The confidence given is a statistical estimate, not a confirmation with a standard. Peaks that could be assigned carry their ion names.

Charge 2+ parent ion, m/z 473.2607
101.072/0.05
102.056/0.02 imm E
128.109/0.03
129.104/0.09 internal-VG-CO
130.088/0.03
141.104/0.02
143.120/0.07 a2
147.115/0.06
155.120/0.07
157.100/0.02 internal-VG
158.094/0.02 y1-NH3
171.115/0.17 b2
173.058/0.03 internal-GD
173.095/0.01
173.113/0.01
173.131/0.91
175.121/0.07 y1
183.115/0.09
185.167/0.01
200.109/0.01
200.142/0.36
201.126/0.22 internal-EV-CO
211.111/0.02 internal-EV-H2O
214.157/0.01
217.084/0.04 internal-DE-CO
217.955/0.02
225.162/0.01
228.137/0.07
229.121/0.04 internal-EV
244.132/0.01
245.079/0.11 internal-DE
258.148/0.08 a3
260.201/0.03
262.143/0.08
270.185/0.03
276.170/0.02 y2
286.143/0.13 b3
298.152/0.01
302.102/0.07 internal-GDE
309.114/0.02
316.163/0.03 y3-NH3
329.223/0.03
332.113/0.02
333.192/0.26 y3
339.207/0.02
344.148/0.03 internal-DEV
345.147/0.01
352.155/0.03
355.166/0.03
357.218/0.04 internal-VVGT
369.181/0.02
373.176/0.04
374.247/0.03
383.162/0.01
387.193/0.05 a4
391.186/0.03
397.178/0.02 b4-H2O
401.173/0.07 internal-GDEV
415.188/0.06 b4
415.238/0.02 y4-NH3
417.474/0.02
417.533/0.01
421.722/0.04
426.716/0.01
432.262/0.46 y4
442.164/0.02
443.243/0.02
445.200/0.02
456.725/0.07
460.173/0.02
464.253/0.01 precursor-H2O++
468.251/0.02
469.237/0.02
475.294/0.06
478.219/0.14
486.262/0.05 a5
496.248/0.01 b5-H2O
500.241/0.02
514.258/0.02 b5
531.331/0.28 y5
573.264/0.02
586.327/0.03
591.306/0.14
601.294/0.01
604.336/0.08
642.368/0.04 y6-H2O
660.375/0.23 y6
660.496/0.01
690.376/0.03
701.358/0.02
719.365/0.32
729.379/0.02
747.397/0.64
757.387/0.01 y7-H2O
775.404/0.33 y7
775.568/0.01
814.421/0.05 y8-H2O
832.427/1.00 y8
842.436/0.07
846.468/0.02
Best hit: IGDEVVGTR
ID confidence: 99%
Also possible: none found
Theoretical neutral mass: 944.4927 Da | Mass error: +14.9 ppm | Intensity explained: 51% | Bond coverage: 8 of 8 | Species: Leuconostoc gelidum | Order not fixed by the main ion series: none

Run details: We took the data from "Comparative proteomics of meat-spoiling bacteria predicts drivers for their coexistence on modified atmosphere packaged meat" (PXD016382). Conditions of this sample: material: bacterial cells; medium: meat simulation medium; time: exponential growth phase. Enzymatic digestion was performed using trypsin. Spectra were acquired by HCD fragmentation; the instrument was Q Exactive HF-X.